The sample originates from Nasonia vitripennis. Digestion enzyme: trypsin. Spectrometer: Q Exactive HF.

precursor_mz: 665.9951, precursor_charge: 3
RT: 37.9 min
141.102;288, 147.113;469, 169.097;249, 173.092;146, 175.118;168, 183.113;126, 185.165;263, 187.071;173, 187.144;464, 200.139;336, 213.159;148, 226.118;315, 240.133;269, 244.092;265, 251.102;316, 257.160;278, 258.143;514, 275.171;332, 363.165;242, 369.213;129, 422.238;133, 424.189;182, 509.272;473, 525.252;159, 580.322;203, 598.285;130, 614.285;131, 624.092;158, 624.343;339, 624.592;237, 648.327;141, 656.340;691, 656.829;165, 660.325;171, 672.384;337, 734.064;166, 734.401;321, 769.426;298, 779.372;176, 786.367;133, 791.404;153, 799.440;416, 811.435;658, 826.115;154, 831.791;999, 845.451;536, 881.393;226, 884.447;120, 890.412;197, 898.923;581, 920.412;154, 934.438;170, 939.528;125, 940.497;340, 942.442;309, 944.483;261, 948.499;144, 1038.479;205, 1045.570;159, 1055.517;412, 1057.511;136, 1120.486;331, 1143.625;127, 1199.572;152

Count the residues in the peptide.
18 residues.

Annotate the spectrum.
147.113 y1 | 275.171 y2 | 422.238 y3 | 509.272 y4 | 656.340 y5 | 769.426 y6 | 940.497 y8 | 1055.517 y9 | 1199.572 y11 | 786.367 y14 2+ | 898.923 y16 2+ | 934.438 y17 2+ | 200.139 b2 | 614.285 b12 2+ | 257.160 y2-H2O | 258.143 y2-NH3 | 890.412 y16-NH3 2+ | 183.113 b2-NH3 | 1038.479 b10-H2O | 779.372 b15-NH3 2+ | 660.325 prec-NH3 3+ | 363.165 internal SFQ | 598.285 internal PQKED

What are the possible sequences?
KAPQKEDGSDGNLFSFQK (prob. 99%)

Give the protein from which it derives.
DZF domain-containing protein (A0A7M7Q2H5), residues 647 to 664 (shared; other genes: 10).

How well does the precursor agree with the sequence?
With a calculated m/z of 665.9972, the error comes to -3.2 ppm.